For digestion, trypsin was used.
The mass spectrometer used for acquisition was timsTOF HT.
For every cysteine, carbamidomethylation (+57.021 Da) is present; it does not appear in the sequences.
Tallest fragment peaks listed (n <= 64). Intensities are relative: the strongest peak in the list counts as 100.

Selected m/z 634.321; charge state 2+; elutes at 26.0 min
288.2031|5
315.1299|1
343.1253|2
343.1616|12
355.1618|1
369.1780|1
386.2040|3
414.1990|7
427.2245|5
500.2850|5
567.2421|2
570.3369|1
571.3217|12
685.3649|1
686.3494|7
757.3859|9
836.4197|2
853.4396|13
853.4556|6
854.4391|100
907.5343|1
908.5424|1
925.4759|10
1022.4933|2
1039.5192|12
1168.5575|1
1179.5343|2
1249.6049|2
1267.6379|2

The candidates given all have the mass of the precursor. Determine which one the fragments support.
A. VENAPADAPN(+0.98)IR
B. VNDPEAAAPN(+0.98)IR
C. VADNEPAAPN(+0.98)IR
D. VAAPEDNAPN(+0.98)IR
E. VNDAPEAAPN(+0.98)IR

Answer: A

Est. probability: 99%
Labelled peaks:
mz,ion
288.20,y2
315.13,internal ENA
343.16,b3
355.16,internal APAD
386.20,y3-NH3
414.20,b4
500.29,y4
567.24,internal PADAPN(+0.98)
571.32,y5
686.35,y6
757.39,y7
854.44,y8
925.48,y9
1022.49,y10-NH3
1039.52,y10
1168.56,y11
1267.64,precursor